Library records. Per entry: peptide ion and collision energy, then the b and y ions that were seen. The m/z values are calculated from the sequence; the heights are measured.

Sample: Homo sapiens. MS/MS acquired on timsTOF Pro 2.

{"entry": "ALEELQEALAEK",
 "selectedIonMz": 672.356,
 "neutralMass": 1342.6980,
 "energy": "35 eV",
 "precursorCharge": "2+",
 "masses": [276.155,314.171,347.193,443.214,460.277,531.314,556.298,660.356,684.356,788.415,813.399,884.436,901.499,1030.542,1159.584],
 "heights": [45.46,55.47,86.38,61.82,100.00,46.36,32.74,89.99,31.81,92.72,11.82,51.81,86.38,67.29,49.10],
 "label": ["y2","b3","y3","b4","y4","y5","b5","y6","b6","y7","b7","b8","y8","y9","y10"]}

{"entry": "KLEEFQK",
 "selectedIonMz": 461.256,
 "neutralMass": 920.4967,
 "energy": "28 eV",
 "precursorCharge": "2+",
 "masses": [275.171,371.229,422.240,500.271,551.282,647.340,680.325,775.398,793.409],
 "heights": [80.71,57.81,100.00,18.35,53.22,38.53,66.06,29.35,47.71],
 "label": ["y2","b3","y3","b4","y4","b5","y5","b6","y6"]}

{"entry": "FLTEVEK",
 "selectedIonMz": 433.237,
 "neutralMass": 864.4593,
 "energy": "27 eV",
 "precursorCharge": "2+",
 "masses": [261.160,276.155,375.224,491.250,504.266,605.314,718.398,719.361],
 "heights": [16.35,14.83,20.15,13.68,4.18,100.00,31.57,22.06],
 "label": ["b2","y2","y3","b4","y4","y5","y6","b6"]}

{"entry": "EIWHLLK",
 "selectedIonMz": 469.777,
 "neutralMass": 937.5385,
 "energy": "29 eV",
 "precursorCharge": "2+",
 "masses": [243.134,260.197,373.281,429.213,510.340,566.272,679.356,696.419,792.440,809.503],
 "heights": [65.43,69.14,59.28,38.28,100.00,25.93,96.29,80.22,28.39,62.94],
 "label": ["b2","y2","y3","b3","y4","b4","b5","y5","b6","y6"]}

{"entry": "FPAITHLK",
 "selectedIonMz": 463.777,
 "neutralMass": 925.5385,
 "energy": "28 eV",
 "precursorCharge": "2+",
 "masses": [245.128,260.197,316.166,397.256,429.250,498.303,530.297,611.388,667.356,682.425,779.477,780.440],
 "heights": [33.69,25.54,15.76,25.00,5.98,38.04,27.71,66.31,22.83,100.00,55.42,30.98],
 "label": ["b2","y2","b3","y3","b4","y4","b5","y5","b6","y6","y7","b7"]}